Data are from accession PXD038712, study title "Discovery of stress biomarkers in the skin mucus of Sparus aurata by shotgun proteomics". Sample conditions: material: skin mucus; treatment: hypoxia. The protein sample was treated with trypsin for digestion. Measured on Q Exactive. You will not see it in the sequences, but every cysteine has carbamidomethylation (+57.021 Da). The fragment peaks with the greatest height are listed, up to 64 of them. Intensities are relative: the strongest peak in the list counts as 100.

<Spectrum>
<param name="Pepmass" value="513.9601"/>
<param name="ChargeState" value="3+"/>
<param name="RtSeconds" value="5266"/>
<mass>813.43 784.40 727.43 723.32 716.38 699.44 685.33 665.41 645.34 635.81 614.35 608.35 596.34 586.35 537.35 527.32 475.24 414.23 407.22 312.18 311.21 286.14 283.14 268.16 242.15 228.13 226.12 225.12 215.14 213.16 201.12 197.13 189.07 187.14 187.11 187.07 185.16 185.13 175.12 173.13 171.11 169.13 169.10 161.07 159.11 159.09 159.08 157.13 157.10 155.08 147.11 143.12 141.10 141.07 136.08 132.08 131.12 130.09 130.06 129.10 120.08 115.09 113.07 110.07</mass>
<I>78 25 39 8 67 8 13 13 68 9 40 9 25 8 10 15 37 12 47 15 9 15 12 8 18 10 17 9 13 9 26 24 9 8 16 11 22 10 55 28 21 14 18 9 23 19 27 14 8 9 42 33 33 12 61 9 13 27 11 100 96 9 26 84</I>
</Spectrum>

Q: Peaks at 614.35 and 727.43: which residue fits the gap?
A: Delta = 113.08; match: leucine or isoleucine (L/I) (residue mass 113.08).

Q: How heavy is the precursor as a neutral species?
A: The value is 1538.858 Da, the product of (m/z − 1.00728) and 3.

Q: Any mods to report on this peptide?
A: No, there is none to report.

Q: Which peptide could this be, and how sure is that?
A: KGDLISLPAGIYHR
Probability correct: 0.99
Could also be: nothing close

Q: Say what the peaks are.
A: H immonium (110.07), Y immonium (136.08), internal-GI-CO (143.12), b2-NH3 (169.10), internal-GI (171.11), internal-IS-CO (173.13), y1 (175.12), internal-IS (201.12), internal-PAG (226.12), internal-AGI (242.15), b3-H2O (283.14), internal-GDL (286.14), y2 (312.18), y7++ (407.22), b4 (414.23), y3 (475.24), b5 (527.32), a6 (586.35), b6-H2O (596.34), b6 (614.35), y5 (645.34), a7 (699.44), y6 (716.38), b7 (727.43), y7 (813.43)

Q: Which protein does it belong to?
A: Acireductone dioxygenase (ADI1, A0A671VV66), residues 122 to 135.

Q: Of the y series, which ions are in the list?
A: y1, y2, y3, y5, y6 and y7.